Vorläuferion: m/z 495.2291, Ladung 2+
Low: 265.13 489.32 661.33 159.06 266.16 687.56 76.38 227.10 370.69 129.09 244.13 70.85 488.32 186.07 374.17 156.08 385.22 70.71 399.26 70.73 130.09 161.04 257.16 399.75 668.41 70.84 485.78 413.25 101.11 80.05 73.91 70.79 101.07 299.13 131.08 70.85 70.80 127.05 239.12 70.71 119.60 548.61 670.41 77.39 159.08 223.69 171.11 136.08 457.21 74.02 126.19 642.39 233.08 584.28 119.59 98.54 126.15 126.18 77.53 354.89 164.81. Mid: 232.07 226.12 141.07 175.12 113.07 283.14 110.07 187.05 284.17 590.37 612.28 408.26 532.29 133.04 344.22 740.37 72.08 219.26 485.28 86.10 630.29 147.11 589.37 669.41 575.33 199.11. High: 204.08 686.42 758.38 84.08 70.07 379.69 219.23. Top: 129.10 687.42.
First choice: C(cam)APEFTHK - secure
Formula: C43H64N12O13S; Calculated monoisotopic mass: 988.4437 Da; Intensity explained: 47%; Bond coverage: 6 of 7; Source protein: Protein Obscurin (Obsc, A8DYP0); Position in protein: 1597-1604; Protein's organism: Drosophila melanogaster; Stretches of unproven order: C1-A2
Ion assignments:
- 129.10: y1-H2O
- 204.08: a2
- 758.38: y6
- 84.08: imm(K-NH3)
- 70.07: imm(P)
- 379.69: y6 2+
- 232.07: b2
- 110.07: imm(H)
- 284.17: y2
- 612.28: int. PEFTH
- 532.29: y4
- 133.04: a1
- 740.37: y6-H2O
- 147.11: y1
- 661.33: y5
- 266.16: y2-H2O
- 370.69: y6-H2O 2+
- 374.17: int. PEF
- 385.22: y3
- 130.09: y1-NH3
- 101.11: imm(K)

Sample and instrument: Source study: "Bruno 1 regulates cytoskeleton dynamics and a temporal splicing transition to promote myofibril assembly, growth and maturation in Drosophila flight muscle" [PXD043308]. Sample: Drosophila melanogaster. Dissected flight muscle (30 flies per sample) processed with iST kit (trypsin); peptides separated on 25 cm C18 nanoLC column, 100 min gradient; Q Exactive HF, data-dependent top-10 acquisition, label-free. Conditions of this sample: material: flight muscle. Protease used: trypsin. Data were collected with HCD fragmentation on Q Exactive HF.